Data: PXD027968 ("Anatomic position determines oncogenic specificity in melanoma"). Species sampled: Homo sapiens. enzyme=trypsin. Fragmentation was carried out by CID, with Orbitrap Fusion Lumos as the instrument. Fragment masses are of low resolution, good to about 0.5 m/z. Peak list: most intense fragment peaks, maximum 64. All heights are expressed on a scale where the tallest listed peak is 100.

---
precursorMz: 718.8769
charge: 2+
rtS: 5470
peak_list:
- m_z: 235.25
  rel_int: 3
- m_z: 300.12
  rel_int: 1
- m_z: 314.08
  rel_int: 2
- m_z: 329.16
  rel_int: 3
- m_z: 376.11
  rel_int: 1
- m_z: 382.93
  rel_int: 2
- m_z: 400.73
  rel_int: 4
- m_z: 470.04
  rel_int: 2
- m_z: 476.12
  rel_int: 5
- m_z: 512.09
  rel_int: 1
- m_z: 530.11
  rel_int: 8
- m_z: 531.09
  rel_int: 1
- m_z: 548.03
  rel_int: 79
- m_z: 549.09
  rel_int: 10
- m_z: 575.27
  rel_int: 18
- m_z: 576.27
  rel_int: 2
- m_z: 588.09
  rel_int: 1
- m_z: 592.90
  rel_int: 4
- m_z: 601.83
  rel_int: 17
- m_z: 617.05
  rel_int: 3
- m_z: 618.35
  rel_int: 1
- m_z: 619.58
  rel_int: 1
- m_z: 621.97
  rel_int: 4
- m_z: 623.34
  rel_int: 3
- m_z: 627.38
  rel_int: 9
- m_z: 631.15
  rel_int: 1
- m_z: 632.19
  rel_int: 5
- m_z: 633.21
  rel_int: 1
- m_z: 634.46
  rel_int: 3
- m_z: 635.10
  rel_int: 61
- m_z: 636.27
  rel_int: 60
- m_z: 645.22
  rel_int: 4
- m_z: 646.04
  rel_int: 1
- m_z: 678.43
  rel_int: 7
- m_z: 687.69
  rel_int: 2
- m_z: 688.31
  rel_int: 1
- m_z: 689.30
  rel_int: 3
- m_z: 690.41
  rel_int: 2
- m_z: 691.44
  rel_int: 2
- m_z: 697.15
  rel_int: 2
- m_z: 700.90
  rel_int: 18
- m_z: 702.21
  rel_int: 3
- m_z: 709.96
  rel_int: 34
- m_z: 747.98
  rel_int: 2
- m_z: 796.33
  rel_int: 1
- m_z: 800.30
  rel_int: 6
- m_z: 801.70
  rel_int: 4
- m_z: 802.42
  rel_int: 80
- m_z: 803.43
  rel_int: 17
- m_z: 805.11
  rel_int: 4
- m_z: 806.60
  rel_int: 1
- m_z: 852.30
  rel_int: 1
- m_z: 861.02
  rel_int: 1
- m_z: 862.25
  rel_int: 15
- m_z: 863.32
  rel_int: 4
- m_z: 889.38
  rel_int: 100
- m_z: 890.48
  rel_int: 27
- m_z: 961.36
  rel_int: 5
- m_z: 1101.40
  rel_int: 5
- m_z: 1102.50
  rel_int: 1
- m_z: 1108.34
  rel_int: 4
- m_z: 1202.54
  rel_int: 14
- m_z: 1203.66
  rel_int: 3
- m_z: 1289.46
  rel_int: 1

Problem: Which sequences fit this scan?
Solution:
1) [TMT6plex]-VFVGGLSPDTSE - 99%

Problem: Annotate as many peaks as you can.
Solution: 548.03 (y5), 635.10 (y6), 805.11 (y8), 862.25 (y9), 961.36 (y10), 1108.34 (y11), 329.16 (b1), 476.12 (b2), 575.27 (b3), 632.19 (b4), 689.30 (b5), 802.42 (b6), 889.38 (b7), 1101.40 (b9), 1202.54 (b10), 530.11 (y5-H2O), 617.05 (y6-H2O), 709.96 (prec-H2O(2+)), 531.09 (y5-H2O M+1), 549.09 (y5 M+1), 576.27 (b3 M+1), 633.21 (b4 M+1), 803.43 (b6 M+1), 863.32 (y9 M+1), 890.48 (b7 M+1), 1102.50 (b9 M+1), 1203.66 (b10 M+1)

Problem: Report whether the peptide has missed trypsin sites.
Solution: The peptide contains none.